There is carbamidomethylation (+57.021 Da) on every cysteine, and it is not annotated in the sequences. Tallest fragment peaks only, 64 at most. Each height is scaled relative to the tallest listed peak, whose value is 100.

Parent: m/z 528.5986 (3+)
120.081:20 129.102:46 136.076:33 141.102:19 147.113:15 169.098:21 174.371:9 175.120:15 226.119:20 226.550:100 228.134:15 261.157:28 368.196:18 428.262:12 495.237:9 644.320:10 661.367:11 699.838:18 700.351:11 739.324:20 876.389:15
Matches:
- APQAAGVIHSDFENK: firm
Bonds covered: 8 of 14 | Protein: Obg-like ATPase 1 (FOMPIDRAFT_1167253, S8F4X4) | Protein positions: 331-345 | Observed mass: 1582.774 Da
Matched peaks:
| m/z | ion |
|---|---|
| 120.081 | Imm-F |
| 129.102 | y1-H2O+ |
| 141.102 | a2+ |
| 147.113 | y1+ |
| 169.098 | b2+ |
| 226.119 | internal-PQ |
| 228.134 | internal-AGV |
| 261.157 | y2+ |
| 368.196 | b4+ |
| 495.237 | y8++ |
| 644.320 | y12++ |
| 699.838 | y13-NH3++ |
| 739.324 | y6+ |
| 876.389 | y7+ |

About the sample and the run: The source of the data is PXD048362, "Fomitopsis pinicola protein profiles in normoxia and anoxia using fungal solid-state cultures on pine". The sample analysed here came from Fomitopsis pinicola. Digestion was done with trypsin. The measurements were made on Orbitrap Exploris 480.